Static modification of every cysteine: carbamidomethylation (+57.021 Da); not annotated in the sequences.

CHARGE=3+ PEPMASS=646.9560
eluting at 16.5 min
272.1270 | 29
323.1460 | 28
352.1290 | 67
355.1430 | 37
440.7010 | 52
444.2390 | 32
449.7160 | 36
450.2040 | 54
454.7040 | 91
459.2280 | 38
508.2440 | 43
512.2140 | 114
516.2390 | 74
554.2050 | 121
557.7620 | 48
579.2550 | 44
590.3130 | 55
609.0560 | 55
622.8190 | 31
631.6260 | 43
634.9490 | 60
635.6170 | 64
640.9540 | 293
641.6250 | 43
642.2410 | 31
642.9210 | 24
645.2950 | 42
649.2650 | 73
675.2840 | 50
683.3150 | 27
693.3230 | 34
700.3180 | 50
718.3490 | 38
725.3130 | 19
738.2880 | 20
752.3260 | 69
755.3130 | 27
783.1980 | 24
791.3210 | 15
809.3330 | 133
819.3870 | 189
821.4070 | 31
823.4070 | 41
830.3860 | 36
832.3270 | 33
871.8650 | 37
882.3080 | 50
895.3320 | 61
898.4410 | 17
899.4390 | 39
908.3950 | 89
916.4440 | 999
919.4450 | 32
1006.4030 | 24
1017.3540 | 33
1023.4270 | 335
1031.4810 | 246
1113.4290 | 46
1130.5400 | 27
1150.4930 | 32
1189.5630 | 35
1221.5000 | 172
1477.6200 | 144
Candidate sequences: {"ACAHNPTGVDPTEQQWK": "90%"}
Mods: only the fixed ones | Mass error: -11.8 ppm | Intensity explained: 63% | Source protein: Aspartate aminotransferase (PDIGIT_LOCUS1041, A0A9W4U2J4) | Observed mass: 1937.846 Da | Cleavage: one end was not made by the enzyme | Stretches of unproven order: A1-N5, P6-G8, E13-K17
Annotated peaks: 718.3490 y5 | 819.3870 y6 | 916.4440 y7 | 1031.4810 y8 | 516.2390 y8++ | 1130.5400 y9 | 693.3230 y12++ | 554.2050 b5 | 809.3330 b8 | 908.3950 b9 | 454.7040 b9++ | 1023.4270 b10 | 512.2140 b10++ | 1221.5000 b12 | 898.4410 y7-H2O | 449.7160 y7-H2O++ | 791.3210 b8-H2O | 1006.4030 b10-NH3 | 640.9540 precursor-H2O+++ | 323.1460 AHN internal | 450.2040 HNPT internal

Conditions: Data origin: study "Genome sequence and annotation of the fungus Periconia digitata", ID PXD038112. The origin of the sample is Periconia digitata. Digest: trypsin. The mass spectrometer used for acquisition was timsTOF Pro.